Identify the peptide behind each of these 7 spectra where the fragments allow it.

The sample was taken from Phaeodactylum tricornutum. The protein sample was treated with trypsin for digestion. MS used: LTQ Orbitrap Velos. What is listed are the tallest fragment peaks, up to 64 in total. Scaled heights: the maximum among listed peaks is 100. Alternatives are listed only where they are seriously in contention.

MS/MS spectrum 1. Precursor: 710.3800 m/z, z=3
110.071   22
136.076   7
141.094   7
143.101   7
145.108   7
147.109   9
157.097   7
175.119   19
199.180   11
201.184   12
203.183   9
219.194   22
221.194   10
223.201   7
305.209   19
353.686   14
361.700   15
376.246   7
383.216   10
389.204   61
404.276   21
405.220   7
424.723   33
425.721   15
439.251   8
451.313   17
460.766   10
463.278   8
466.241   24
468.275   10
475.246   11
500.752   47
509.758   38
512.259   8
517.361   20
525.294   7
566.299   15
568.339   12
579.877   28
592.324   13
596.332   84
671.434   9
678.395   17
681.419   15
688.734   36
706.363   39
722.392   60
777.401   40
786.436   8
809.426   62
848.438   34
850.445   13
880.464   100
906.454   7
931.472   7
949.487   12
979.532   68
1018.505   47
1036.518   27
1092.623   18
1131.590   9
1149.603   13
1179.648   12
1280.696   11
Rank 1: [iTRAQ8plex]-SAENAATSLVASPLEAHR with an M+1 precursor (confidence 0.99)
Peaks accounted for:
110.071   22 <imm. H>
136.076   7 <none>
141.094   7 <none>
143.101   7 <none>
145.108   7 <none>
147.109   9 <none>
157.097   7 <none>
175.119   19 <y1>
199.180   11 <none>
201.184   12 <none>
203.183   9 <none>
219.194   22 <none>
221.194   10 <none>
223.201   7 <none>
305.209   19 <none>
353.686   14 <none>
361.700   15 <y6++>
376.246   7 <none>
383.216   10 <y3>
389.204   61 <none>
404.276   21 <none>
405.220   7 <y7++>
424.723   33 <none>
425.721   15 <none>
439.251   8 <none>
451.313   17 <none>
460.766   10 <none>
463.278   8 <b2>
466.241   24 <none>
468.275   10 <none>
475.246   11 <none>
500.752   47 <none>
509.758   38 <none>
512.259   8 <y4>
517.361   20 <none>
525.294   7 <none>
566.299   15 <none>
568.339   12 <none>
579.877   28 <none>
592.324   13 <b3>
596.332   84 <none>
671.434   9 <none>
678.395   17 <none>
681.419   15 <none>
688.734   36 <none>
706.363   39 <b4>
722.392   60 <y6>
777.401   40 <b5>
786.436   8 <none>
809.426   62 <y7>
848.438   34 <b6>
850.445   13 <none>
880.464   100 <y8>
906.454   7 <none>
931.472   7 <b7-H2O>
949.487   12 <b7>
979.532   68 <y9>
1018.505   47 <b8-H2O>
1036.518   27 <b8>
1092.623   18 <y10>
1131.590   9 <b9-H2O>
1149.603   13 <b9>
1179.648   12 <y11>
1280.696   11 <y12>

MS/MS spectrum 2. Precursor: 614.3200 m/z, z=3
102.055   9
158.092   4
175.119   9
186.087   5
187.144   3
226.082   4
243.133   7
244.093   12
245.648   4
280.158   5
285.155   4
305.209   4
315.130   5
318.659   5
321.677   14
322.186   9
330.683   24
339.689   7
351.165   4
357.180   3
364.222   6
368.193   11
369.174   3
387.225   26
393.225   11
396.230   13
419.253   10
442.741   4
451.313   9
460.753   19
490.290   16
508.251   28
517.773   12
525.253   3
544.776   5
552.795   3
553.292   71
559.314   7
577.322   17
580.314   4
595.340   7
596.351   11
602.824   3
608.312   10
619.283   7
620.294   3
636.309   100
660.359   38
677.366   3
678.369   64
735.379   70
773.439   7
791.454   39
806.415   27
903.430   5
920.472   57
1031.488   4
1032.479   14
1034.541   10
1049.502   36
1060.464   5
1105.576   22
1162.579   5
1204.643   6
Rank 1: [iTRAQ8plex]-NASTIENAVQDAFR with an M+1 precursor (confidence 0.99)
Peaks accounted for:
102.055   9 <imm. E>
158.092   4 <y1-NH3>
175.119   9 <y1>
186.087   5 <internal NA>
187.144   3 <none>
226.082   4 <internal EN-H2O>
243.133   7 <internal IE>
244.093   12 <internal EN>
245.648   4 <none>
280.158   5 <none>
285.155   4 <internal NAV>
305.209   4 <none>
315.130   5 <internal ENA>
318.659   5 <y5++>
321.677   14 <none>
322.186   9 <y2>
330.683   24 <none>
339.689   7 <none>
351.165   4 <none>
357.180   3 <none>
364.222   6 <none>
368.193   11 <y6++>
369.174   3 <none>
387.225   26 <none>
393.225   11 <y3>
396.230   13 <none>
419.253   10 <b1>
442.741   4 <none>
451.313   9 <none>
460.753   19 <none>
490.290   16 <b2>
508.251   28 <y4>
517.773   12 <none>
525.253   3 <y9++>
544.776   5 <none>
552.795   3 <none>
553.292   71 <none>
559.314   7 <b3-H2O>
577.322   17 <b3>
580.314   4 <none>
595.340   7 <none>
596.351   11 <none>
602.824   3 <none>
608.312   10 <parent-NH3+++>
619.283   7 <y5-NH3>
620.294   3 <none>
636.309   100 <y5>
660.359   38 <b4-H2O>
677.366   3 <none>
678.369   64 <b4>
735.379   70 <y6>
773.439   7 <b5-H2O>
791.454   39 <b5>
806.415   27 <y7>
903.430   5 <y8-NH3>
920.472   57 <parent++>
1031.488   4 <y9-H2O>
1032.479   14 <y9-NH3>
1034.541   10 <b7>
1049.502   36 <y9>
1060.464   5 <none>
1105.576   22 <b8>
1162.579   5 <y10>
1204.643   6 <b9>

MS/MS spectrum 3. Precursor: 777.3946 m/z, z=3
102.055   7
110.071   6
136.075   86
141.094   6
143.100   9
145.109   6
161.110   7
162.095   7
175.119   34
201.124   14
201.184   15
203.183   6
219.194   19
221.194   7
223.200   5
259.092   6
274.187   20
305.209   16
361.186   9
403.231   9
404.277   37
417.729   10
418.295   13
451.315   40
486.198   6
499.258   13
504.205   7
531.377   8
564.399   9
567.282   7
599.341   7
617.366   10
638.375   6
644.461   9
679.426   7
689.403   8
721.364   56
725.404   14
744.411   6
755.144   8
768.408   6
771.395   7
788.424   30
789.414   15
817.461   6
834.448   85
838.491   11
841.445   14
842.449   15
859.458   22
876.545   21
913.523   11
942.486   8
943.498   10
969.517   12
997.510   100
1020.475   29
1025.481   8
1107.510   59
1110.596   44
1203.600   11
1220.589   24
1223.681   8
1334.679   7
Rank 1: [iTRAQ8plex]-TAEDLYLLSC[Carbamidomethyl]AGN[Deamidated]TIEVR (confidence 0.70)
Peaks accounted for:
102.055   7 <imm. E>
110.071   6 <none>
136.075   86 <imm. Y>
141.094   6 <none>
143.100   9 <none>
145.109   6 <none>
161.110   7 <none>
162.095   7 <none>
175.119   34 <y1>
201.124   14 <internal LS>
201.184   15 <none>
203.183   6 <none>
219.194   19 <none>
221.194   7 <none>
223.200   5 <none>
259.092   6 <none>
274.187   20 <y2>
305.209   16 <none>
361.186   9 <none>
403.231   9 <y3>
404.277   37 <none>
417.729   10 <none>
418.295   13 <none>
451.315   40 <none>
486.198   6 <none>
499.258   13 <none>
504.205   7 <none>
531.377   8 <none>
564.399   9 <none>
567.282   7 <none>
599.341   7 <y5-H2O>
617.366   10 <y5>
638.375   6 <none>
644.461   9 <none>
679.426   7 <none>
689.403   8 <none>
721.364   56 <b4>
725.404   14 <none>
744.411   6 <none>
755.144   8 <none>
768.408   6 <none>
771.395   7 <parent-H2O+++>
788.424   30 <none>
789.414   15 <y7>
817.461   6 <none>
834.448   85 <b5>
838.491   11 <none>
841.445   14 <none>
842.449   15 <none>
859.458   22 <none>
876.545   21 <none>
913.523   11 <none>
942.486   8 <none>
943.498   10 <none>
969.517   12 <a6>
997.510   100 <b6>
1020.475   29 <y9>
1025.481   8 <none>
1107.510   59 <y10>
1110.596   44 <b7>
1203.600   11 <none>
1220.589   24 <y11>
1223.681   8 <b8>
1334.679   7 <none>

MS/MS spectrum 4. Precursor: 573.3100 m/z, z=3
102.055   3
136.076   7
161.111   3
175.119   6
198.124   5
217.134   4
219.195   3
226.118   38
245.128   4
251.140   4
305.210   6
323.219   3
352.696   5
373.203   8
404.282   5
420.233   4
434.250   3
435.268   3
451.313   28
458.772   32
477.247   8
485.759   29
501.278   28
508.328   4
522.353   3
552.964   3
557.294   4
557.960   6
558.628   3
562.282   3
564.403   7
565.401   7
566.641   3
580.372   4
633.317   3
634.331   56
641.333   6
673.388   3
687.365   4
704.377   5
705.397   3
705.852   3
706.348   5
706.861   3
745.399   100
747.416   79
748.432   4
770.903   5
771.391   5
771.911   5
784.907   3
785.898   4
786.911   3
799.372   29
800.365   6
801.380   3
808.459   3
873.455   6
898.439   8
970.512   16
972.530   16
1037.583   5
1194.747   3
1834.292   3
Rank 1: [iTRAQ8plex]-DVDIPQPFPAGTR with an M+1 precursor (confidence 0.99)
Peaks accounted for:
102.055   3 <none>
136.076   7 <none>
161.111   3 <none>
175.119   6 <y1>
198.124   5 <internal PQ-CO>
217.134   4 <internal PF-CO>
219.195   3 <none>
226.118   38 <internal PQ>
245.128   4 <internal PF>
251.140   4 <y5++>
305.210   6 <whole tag>
323.219   3 <none>
352.696   5 <none>
373.203   8 <y7++>
404.282   5 <none>
420.233   4 <none>
434.250   3 <none>
435.268   3 <none>
451.313   28 <none>
458.772   32 <none>
477.247   8 <y9-NH3++>
485.759   29 <y9++>
501.278   28 <y5>
508.328   4 <none>
522.353   3 <none>
552.964   3 <none>
557.294   4 <none>
557.960   6 <none>
558.628   3 <none>
562.282   3 <none>
564.403   7 <none>
565.401   7 <none>
566.641   3 <none>
580.372   4 <none>
633.317   3 <none>
634.331   56 <b3>
641.333   6 <none>
673.388   3 <none>
687.365   4 <none>
704.377   5 <none>
705.397   3 <none>
705.852   3 <none>
706.348   5 <none>
706.861   3 <none>
745.399   100 <y7>
747.416   79 <b4>
748.432   4 <none>
770.903   5 <none>
771.391   5 <none>
771.911   5 <none>
784.907   3 <none>
785.898   4 <none>
786.911   3 <none>
799.372   29 <none>
800.365   6 <none>
801.380   3 <none>
808.459   3 <none>
873.455   6 <y8>
898.439   8 <none>
970.512   16 <y9>
972.530   16 <b6>
1037.583   5 <none>
1194.747   3 <none>
1834.292   3 <none>

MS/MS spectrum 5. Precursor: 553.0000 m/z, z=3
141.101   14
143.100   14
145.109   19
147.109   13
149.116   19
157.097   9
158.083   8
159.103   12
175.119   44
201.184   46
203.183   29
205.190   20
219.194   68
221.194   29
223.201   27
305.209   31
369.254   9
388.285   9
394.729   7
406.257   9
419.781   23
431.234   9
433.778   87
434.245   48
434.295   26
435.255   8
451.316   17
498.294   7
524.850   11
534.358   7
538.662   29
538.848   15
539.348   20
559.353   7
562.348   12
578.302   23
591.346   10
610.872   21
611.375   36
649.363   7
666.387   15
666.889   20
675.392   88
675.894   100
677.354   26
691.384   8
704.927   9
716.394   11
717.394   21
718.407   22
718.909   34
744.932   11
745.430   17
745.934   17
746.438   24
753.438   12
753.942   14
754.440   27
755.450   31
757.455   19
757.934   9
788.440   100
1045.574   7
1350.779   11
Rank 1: [iTRAQ8plex]-EK[iTRAQ8plex]PLFANAR with an M+3 precursor (confidence 0.99)
Peaks accounted for:
141.101   14 <none>
143.100   14 <none>
145.109   19 <none>
147.109   13 <none>
149.116   19 <none>
157.097   9 <none>
158.083   8 <none>
159.103   12 <none>
175.119   44 <y1>
201.184   46 <none>
203.183   29 <none>
205.190   20 <none>
219.194   68 <none>
221.194   29 <none>
223.201   27 <none>
305.209   31 <whole tag>
369.254   9 <none>
388.285   9 <none>
394.729   7 <y7++>
406.257   9 <a1>
419.781   23 <none>
431.234   9 <y4>
433.778   87 <b2++>
434.245   48 <none>
434.295   26 <none>
435.255   8 <none>
451.316   17 <none>
498.294   7 <none>
524.850   11 <none>
534.358   7 <none>
538.662   29 <none>
538.848   15 <b4++>
539.348   20 <b4++ iso1>
559.353   7 <none>
562.348   12 <none>
578.302   23 <y5>
591.346   10 <none>
610.872   21 <y8++>
611.375   36 <y8++ iso1>
649.363   7 <none>
666.387   15 <none>
666.889   20 <none>
675.392   88 <none>
675.894   100 <none>
677.354   26 <none>
691.384   8 <y6>
704.927   9 <b7++>
716.394   11 <none>
717.394   21 <none>
718.407   22 <none>
718.909   34 <none>
744.932   11 <none>
745.430   17 <none>
745.934   17 <none>
746.438   24 <none>
753.438   12 <none>
753.942   14 <none>
754.440   27 <none>
755.450   31 <none>
757.455   19 <none>
757.934   9 <none>
788.440   100 <y7>
1045.574   7 <none>
1350.779   11 <none>

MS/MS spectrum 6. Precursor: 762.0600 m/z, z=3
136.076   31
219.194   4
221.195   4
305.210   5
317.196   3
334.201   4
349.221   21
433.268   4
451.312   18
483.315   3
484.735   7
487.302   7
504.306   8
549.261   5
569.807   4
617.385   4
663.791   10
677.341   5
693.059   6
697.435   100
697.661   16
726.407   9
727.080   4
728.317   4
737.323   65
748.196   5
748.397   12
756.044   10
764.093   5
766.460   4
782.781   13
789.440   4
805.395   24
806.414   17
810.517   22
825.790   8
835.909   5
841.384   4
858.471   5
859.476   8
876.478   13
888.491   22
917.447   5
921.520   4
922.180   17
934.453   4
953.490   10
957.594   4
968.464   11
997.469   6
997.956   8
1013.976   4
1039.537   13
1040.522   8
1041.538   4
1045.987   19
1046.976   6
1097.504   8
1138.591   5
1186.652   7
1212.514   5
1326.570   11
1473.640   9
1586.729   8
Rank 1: [iTRAQ8plex]-EDGAQYQ[Deamidated]DNFLPLAVAAR with an M+1 precursor (confidence 0.90)
Peaks accounted for:
136.076   31 <imm. Y>
219.194   4 <none>
221.195   4 <none>
305.210   5 <whole tag>
317.196   3 <y3>
334.201   4 <none>
349.221   21 <y7++>
433.268   4 <none>
451.312   18 <none>
483.315   3 <none>
484.735   7 <none>
487.302   7 <y5>
504.306   8 <none>
549.261   5 <none>
569.807   4 <none>
617.385   4 <none>
663.791   10 <none>
677.341   5 <b4>
693.059   6 <none>
697.435   100 <y7>
697.661   16 <none>
726.407   9 <none>
727.080   4 <none>
728.317   4 <none>
737.323   65 <none>
748.196   5 <none>
748.397   12 <none>
756.044   10 <parent-NH3+++>
764.093   5 <none>
766.460   4 <none>
782.781   13 <none>
789.440   4 <none>
805.395   24 <b5>
806.414   17 <none>
810.517   22 <y8>
825.790   8 <none>
835.909   5 <none>
841.384   4 <none>
858.471   5 <none>
859.476   8 <none>
876.478   13 <none>
888.491   22 <none>
917.447   5 <none>
921.520   4 <none>
922.180   17 <none>
934.453   4 <none>
953.490   10 <none>
957.594   4 <y9>
968.464   11 <b6>
997.469   6 <none>
997.956   8 <none>
1013.976   4 <none>
1039.537   13 <none>
1040.522   8 <none>
1041.538   4 <none>
1045.987   19 <none>
1046.976   6 <none>
1097.504   8 <b7>
1138.591   5 <none>
1186.652   7 <y11>
1212.514   5 <b8>
1326.570   11 <b9>
1473.640   9 <b10>
1586.729   8 <b11>

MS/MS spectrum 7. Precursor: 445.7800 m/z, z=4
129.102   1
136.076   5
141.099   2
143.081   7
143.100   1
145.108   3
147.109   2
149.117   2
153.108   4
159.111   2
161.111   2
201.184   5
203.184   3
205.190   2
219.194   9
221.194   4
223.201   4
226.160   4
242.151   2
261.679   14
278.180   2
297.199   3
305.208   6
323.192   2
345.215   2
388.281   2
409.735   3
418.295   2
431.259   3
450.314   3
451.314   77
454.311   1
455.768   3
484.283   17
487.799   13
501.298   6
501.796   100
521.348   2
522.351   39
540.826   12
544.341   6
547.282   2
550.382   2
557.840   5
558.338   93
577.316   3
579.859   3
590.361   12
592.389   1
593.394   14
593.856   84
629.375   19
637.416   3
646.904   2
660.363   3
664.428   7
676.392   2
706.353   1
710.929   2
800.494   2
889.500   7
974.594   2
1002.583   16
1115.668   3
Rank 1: [iTRAQ8plex]-IRDEALLAAAK[iTRAQ8plex] with an M+1 precursor (confidence 0.99)
Peaks accounted for:
129.102   1 <none>
136.076   5 <none>
141.099   2 <none>
143.081   7 <internal AA>
143.100   1 <none>
145.108   3 <none>
147.109   2 <none>
149.117   2 <none>
153.108   4 <none>
159.111   2 <none>
161.111   2 <none>
201.184   5 <none>
203.184   3 <none>
205.190   2 <none>
219.194   9 <none>
221.194   4 <none>
223.201   4 <none>
226.160   4 <y1++>
242.151   2 <none>
261.679   14 <y2++>
278.180   2 <none>
297.199   3 <y3++>
305.208   6 <none>
323.192   2 <none>
345.215   2 <b3++>
388.281   2 <none>
409.735   3 <b4++>
418.295   2 <b1>
431.259   3 <none>
450.314   3 <none>
451.314   77 <y1>
454.311   1 <none>
455.768   3 <none>
484.283   17 <none>
487.799   13 <none>
501.298   6 <none>
501.796   100 <b6++>
521.348   2 <none>
522.351   39 <y2>
540.826   12 <none>
544.341   6 <none>
547.282   2 <none>
550.382   2 <none>
557.840   5 <none>
558.338   93 <b7++>
577.316   3 <none>
579.859   3 <none>
590.361   12 <none>
592.389   1 <none>
593.394   14 <y3>
593.856   84 <b8++>
629.375   19 <b9++>
637.416   3 <none>
646.904   2 <none>
660.363   3 <none>
664.428   7 <y4>
676.392   2 <none>
706.353   1 <none>
710.929   2 <none>
800.494   2 <none>
889.500   7 <b5>
974.594   2 <a6>
1002.583   16 <b6>
1115.668   3 <b7>